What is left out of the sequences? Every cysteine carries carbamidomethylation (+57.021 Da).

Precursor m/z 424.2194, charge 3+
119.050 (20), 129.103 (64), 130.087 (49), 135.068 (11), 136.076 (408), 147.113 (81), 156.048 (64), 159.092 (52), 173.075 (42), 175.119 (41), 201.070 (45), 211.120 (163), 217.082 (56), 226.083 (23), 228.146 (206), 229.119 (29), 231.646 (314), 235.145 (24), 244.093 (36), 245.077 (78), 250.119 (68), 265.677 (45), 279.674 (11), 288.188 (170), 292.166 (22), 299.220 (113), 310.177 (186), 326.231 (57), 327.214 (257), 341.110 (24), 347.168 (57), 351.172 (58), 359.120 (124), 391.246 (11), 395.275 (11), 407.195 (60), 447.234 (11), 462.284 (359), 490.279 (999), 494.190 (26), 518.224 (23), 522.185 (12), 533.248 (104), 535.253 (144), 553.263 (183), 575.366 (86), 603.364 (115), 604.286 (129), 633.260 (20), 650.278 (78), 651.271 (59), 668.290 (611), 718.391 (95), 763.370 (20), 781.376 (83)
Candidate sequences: {"ARVYLDENYK": "99%"}
Formula: C57H87N15O18
Bonds covered: 7 of 9
From protein: Inositol polyphosphate-5-phosphatase A (INPP5A, Q14642)
Residues: 87-96
Species: Homo sapiens
Precursor neutral mass: 1269.636 Da
Order taken from the database: A1-R2, E7-N8
Identified fragments: {"y1-H2O": 129.10, "y1-NH3": 130.09, "immonium Y": 136.08, "y1": 147.11, "b2-NH3": 211.12, "int(DE-CO)": 217.08, "int(EN-H2O)": 226.08, "b2": 228.15, "int(LD)": 229.12, "int(EN)": 244.09, "int(DE)": 245.08, "y2-H2O": 292.17, "a3": 299.22, "y2": 310.18, "b3": 327.21, "int(DEN-H2O)": 341.11, "int(DEN)": 359.12, "y3-NH3": 407.20, "a4": 462.28, "b4": 490.28, "int(DENY)": 522.19, "y4-H2O": 535.25, "y4": 553.26, "a5": 575.37, "b5": 603.36, "y5-H2O": 650.28, "y5-NH3": 651.27, "y5": 668.29, "b6": 718.39, "y6-H2O": 763.37, "y6": 781.38}

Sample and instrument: Species sampled: Homo sapiens. enzyme=trypsin. These are HCD spectra.